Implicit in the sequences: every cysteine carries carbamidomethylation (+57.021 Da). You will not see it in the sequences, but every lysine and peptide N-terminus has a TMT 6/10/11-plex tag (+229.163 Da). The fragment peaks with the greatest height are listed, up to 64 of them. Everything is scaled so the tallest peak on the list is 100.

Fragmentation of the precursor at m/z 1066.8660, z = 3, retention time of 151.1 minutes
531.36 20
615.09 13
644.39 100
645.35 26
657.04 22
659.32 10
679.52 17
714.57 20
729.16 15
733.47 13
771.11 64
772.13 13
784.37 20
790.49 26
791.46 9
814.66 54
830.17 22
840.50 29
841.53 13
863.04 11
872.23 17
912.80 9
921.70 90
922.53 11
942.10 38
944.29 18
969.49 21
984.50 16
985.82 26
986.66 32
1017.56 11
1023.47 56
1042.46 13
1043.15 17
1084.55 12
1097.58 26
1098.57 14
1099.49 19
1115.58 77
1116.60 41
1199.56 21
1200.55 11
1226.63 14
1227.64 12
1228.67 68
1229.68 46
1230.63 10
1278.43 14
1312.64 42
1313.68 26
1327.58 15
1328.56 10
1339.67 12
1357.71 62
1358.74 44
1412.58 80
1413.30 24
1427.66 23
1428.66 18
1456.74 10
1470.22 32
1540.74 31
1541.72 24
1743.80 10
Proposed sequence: DGELPVEDDIDLSDVELDD[-18.0106]LGKDEL
Confidence in the match: about even, 40%
Other possibilities: DGELPVEDDIDLSDVELD[-18.0106]DLGKDEL [about even, 40%]; something else [less likely, 20%]
Same sequence; the site is what is uncertain.
Measured neutral mass: 3197.576 Da
Ions assigned for the leading candidate:
  531.36 b3
  615.09 y9²⁺
  644.39 b4
  645.35 b4+i
  679.52 y10²⁺
  729.16 y11²⁺
  733.47 y4
  771.11 b12²⁺
  790.49 y5
  791.46 y5+i
  814.66 b13²⁺
  830.17 y13²⁺
  840.50 b6
  841.53 b6+i
  863.04 b14-H2O²⁺
  872.23 b14²⁺
  921.70 b15²⁺
  944.29 y15²⁺
  969.49 b7
  985.82 b16²⁺
  1042.46 b17²⁺
  1084.55 b8
  1097.58 y8-H2O
  1115.58 y8
  1116.60 y8+i
  1199.56 b9
  1200.55 b9+i
  1228.67 y9
  1278.43 y21²⁺
  1312.64 b10
  1313.68 b10+i
  1339.67 y10-H2O
  1357.71 y10
  1358.74 y10+i
  1412.58 b22²⁺
  1427.66 b11 or y24²⁺
  1456.74 y11
  1470.22 b23²⁺
  1540.74 b12
  1541.72 b12+i

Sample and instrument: Sample: Homo sapiens. Proteins were cut into peptides with trypsin. Instrument used: Orbitrap Fusion Lumos. Fragmentation used: CID. Low-resolution MS/MS; allow 0.5 m/z on fragment masses.